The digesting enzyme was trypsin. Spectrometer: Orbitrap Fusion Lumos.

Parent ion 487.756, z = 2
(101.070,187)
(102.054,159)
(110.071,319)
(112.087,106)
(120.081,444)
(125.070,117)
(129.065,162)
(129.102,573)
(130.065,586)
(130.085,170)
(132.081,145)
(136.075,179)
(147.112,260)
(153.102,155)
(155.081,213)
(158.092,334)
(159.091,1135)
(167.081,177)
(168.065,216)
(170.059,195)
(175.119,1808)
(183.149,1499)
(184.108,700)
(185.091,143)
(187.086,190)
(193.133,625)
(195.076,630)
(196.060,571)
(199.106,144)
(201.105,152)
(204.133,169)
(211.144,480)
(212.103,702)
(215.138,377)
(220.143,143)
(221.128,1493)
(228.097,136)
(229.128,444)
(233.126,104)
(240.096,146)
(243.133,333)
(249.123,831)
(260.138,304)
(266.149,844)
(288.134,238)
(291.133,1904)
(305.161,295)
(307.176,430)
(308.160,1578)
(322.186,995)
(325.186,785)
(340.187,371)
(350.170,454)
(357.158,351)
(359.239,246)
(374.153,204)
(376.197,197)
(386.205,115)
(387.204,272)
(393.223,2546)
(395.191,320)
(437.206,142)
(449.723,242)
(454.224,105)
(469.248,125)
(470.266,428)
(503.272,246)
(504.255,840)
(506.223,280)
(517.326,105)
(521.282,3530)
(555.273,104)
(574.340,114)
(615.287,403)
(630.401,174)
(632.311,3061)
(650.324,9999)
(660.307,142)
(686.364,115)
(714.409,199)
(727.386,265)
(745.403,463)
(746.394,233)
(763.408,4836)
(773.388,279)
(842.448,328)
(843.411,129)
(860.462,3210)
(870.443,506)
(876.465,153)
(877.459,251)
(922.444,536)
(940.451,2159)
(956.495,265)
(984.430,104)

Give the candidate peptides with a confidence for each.
NPLEQAFR [99%]

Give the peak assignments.
- 175.119: y1 +R
- 322.186: y2 +F
- 393.223: y3 +A
- 521.282: y4 +Q
- 650.324: y5 +E
- 763.408: y6 +L
- 860.462: y7 +P
- 212.103: b2 +NP
- 325.186: b3 +L
- 454.224: b4 +E
- 158.092: y1-NH3
- 305.161: y2-NH3
- 376.197: y3-NH3
- 503.272: y4-H2O
- 504.255: y4-NH3
- 632.311: y5-H2O
- 745.403: y6-H2O
- 842.448: y7-H2O
- 195.076: b2-NH3
- 307.176: b3-H2O
- 308.160: b3-NH3
- 437.206: b4-NH3
- 184.108: a2
- 183.149: internal-PL-CO
- 211.144: internal-PL
- 215.138: internal-LE-CO
- 243.133: internal-LE
- 340.187: internal-PLE
- 101.070: imm(Q)
- 102.054: imm(E)
- 112.087: imm(R-NH3)
- 120.081: imm(F)